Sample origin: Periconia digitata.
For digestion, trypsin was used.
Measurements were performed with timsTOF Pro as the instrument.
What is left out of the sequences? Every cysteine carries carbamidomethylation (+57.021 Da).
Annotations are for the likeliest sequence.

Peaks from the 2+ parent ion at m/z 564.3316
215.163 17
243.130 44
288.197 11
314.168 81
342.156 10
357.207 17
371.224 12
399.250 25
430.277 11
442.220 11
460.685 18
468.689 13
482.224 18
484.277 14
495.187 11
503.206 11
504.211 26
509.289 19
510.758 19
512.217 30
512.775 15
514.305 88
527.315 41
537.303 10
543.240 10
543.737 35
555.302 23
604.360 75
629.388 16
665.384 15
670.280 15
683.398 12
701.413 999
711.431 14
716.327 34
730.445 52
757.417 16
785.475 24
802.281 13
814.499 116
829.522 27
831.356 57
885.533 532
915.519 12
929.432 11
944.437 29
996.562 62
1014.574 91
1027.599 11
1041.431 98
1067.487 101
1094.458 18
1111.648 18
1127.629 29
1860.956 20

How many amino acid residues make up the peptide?
The peptide has 11 residues.

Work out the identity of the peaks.
604.360 y6+, 701.413 y7+, 814.499 y8+, 885.533 y9+, 1014.574 y10+, 243.130 b2+, 314.168 b3+, 683.398 y7-H2O+, 996.562 y10-H2O+, 371.224 int SLGL

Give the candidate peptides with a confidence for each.
LEALPSSLGLK, very strong, 99%

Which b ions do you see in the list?
b2 and b3.

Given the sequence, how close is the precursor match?
Calculated m/z 564.3372 implies an error of -9.9 ppm.

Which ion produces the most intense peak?
For m/z 701.413, the assignment is y7+: the last 7 residues (PSSLGLK), charge 1+.